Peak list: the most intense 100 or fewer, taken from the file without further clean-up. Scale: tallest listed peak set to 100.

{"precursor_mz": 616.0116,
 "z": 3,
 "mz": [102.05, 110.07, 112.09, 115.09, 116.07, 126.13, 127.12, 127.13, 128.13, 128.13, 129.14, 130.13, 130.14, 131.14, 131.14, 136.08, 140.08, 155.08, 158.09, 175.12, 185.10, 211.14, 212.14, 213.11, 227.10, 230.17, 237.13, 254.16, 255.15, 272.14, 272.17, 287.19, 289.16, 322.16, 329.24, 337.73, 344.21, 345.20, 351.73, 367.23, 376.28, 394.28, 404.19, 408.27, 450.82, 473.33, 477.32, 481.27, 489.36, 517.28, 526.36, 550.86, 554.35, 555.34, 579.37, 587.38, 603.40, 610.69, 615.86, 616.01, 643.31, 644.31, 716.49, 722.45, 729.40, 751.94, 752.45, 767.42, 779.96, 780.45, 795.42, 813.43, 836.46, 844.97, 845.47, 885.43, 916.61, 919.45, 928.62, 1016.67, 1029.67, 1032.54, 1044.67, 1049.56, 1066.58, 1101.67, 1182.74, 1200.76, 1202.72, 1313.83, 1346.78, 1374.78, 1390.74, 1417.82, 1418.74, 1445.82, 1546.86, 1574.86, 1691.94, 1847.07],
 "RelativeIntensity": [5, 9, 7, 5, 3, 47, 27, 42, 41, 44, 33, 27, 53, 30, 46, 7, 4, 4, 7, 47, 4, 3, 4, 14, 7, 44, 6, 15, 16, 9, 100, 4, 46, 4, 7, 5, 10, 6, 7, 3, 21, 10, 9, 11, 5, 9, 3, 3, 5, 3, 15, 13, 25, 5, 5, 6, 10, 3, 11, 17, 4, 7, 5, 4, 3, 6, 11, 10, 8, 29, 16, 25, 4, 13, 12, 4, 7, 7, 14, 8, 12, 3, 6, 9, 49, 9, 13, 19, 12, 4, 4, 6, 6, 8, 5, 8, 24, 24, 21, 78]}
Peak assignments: [(175.12, "y1 +R"), (272.17, "y2 +P"), (813.43, "y7"), (1066.58, "y9 +PR"), (287.19, "b1 +(+229.16)-G"), (344.21, "b2 +G"), (554.35, "b4 +PL"), (780.45, "b6 +PE"), (1374.78, "b11"), (1445.82, "b12 +A"), (1574.86, "b13 +E"), (836.46, "b14^2 +P"), (158.09, "y1-17"), (254.16, "y2-18"), (255.15, "y2-17"), (795.42, "y7-18"), (1049.56, "y9-17"), (526.36, "a4"), (752.45, "a6"), (1346.78, "a11"), (1417.82, "a12"), (1546.86, "a13"), (616.01, "prec^3"), (102.05, "E immonium"), (112.09, "R-17 immonium"), (230.17, "whole tag"), (126.13, "reporter ion"), (127.12, "reporter ion"), (127.13, "reporter ion"), (128.13, "reporter ion"), (128.13, "reporter ion"), (129.14, "reporter ion"), (130.13, "reporter ion"), (130.14, "reporter ion"), (131.14, "reporter ion"), (131.14, "reporter ion")]
Potential peptides: {"(+229.16)-GGPLPEPRPLMAEPR": 0.99}
Modifications: a TMT 6/10/11-plex tag on the N-terminus | Calculated monoisotopic mass: 1845.0134 Da | Precursor error: -0.2 ppm | Matched intensity: 61% | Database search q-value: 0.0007 | Taxon: Homo sapiens

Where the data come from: Sample species: Homo sapiens. Recorded for this sample: material: esophageal biopsy; multiplexed: Barrett's esophagus, paired adjacent normal and non-Barrett's control biopsies. The peptides result from digestion with trypsin. Data were collected on Q Exactive HF-X. The software merged each recognised isotope cluster into one peak at charge 1.